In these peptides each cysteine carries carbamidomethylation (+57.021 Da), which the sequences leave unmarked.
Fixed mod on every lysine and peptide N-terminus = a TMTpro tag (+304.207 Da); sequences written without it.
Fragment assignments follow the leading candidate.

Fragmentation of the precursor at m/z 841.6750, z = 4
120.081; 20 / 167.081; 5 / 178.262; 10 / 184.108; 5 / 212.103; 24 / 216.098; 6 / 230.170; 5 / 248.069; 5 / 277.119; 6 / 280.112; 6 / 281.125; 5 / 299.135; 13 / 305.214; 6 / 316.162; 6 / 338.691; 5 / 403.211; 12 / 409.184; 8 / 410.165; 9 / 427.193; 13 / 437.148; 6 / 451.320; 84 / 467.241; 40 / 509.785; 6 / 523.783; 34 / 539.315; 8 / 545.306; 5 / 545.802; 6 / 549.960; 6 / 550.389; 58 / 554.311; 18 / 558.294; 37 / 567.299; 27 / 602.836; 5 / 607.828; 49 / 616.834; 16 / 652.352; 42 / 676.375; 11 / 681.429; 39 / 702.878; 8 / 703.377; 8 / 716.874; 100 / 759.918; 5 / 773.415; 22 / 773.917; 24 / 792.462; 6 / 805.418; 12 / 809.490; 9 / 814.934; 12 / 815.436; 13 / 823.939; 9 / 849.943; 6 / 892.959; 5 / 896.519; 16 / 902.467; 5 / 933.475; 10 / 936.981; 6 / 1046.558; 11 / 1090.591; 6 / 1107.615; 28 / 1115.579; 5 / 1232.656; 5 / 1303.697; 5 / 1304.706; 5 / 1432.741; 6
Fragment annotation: y1 +K = 451.320, y2 +V = 550.389, y3 +M = 681.429, y4 +Q = 809.490, y5 +S = 896.519, y7 +PN = 1107.615, y7²⁺ = 554.311, b2 +AY = 539.315, b3 +H = 676.375, b3²⁺ = 338.691, b4 +E = 805.418, b4²⁺ = 403.211, b5 +Q = 933.475, b5²⁺ = 467.241, b6 +L = 1046.558, b6²⁺ = 523.783, b7²⁺ +S = 567.299, b8 +V = 1232.656, b8²⁺ = 616.834, b9 +A = 1303.697, b9²⁺ = 652.352, b10 +E = 1432.741, b10²⁺ = 716.874, b11²⁺ +I = 773.415, b12²⁺ +T = 823.939, y4-NH3 = 792.462, y7-NH3 = 1090.591, y7-H2O²⁺ = 545.306, y7-NH3²⁺ = 545.802, b7-H2O = 1115.579, b7-H2O²⁺ = 558.294, b8-H2O²⁺ = 607.828, b12-H2O²⁺ = 814.934, int(PN-CO) = 184.108, int(PN) = 212.103, int(SQ) = 216.098, int(SC) = 248.069, int(FE) = 277.119, int(PNS-H2O) = 281.125, int(PNS) = 299.135, int(PNSQ) = 427.193, int(CFE) = 437.148, Imm-F = 120.081, intact tag = 305.214, b11²⁺ 13C = 773.917, b12-H2O²⁺ 13C = 815.436, b9 13C = 1304.706
Top hit: AYHEQLSVAEITSSCFEPNSQMVK
P(correct): 0.99
Mods: only the fixed ones | Calculated monoisotopic mass: 3362.6772 Da | Precursor mass error: -1.9 ppm | Intensity explained: 89% | Backbone bonds with an ion: 17 of 23 | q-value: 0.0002 | Protein match: Tubulin alpha-8 chain (Tuba8, Q9JJZ2) | Neutral mass: 3362.671 Da | Order taken from the database: A1-Y2, S13-E17, P18-N19

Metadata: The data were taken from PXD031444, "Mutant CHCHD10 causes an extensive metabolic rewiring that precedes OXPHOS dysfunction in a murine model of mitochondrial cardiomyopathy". Biological source: Mus musculus. Recorded for this sample: material: heart. Proteolysis was carried out with trypsin. Spectra were acquired by HCD fragmentation; the instrument was Orbitrap Fusion Lumos.